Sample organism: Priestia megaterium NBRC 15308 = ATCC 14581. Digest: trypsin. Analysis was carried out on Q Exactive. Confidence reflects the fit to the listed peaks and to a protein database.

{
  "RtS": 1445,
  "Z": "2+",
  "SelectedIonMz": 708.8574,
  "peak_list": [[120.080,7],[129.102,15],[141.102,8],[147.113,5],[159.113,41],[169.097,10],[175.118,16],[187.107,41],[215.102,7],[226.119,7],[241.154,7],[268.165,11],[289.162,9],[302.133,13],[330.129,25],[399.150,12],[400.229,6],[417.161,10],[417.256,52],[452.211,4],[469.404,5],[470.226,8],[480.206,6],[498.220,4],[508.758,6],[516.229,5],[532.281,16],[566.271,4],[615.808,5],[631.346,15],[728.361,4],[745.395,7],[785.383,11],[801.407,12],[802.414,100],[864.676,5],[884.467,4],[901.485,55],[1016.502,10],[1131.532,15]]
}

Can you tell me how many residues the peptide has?
13 residues in total.

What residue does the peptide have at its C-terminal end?
R, that is, arginine.

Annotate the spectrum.
y1 +R at 175.118, y2 +N at 289.162, y3 +K at 417.256, y4 +D at 532.281, y5 +V at 631.346, y6 +N at 745.395, y7 +G at 802.414, y8 +V at 901.485, y9 +D at 1016.502, y9(2+) at 508.758, y10 +D at 1131.532, y10(2+) at 566.271, y11(2+) +V at 615.808, b2 +VS at 187.107, b5 +VDD at 516.229, y3-17 at 400.229, y6-17 at 728.361, y7-17 at 785.383, y8-17 at 884.467, b2-18 at 169.097, b3-18 at 268.165, b5-18 at 498.220, a2 at 159.113, VD internal at 215.102, SVD internal at 302.133, VDD internal at 330.129, SVDD internal at 417.161

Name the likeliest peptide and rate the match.
1. VSVDDVGNVDKNR 99%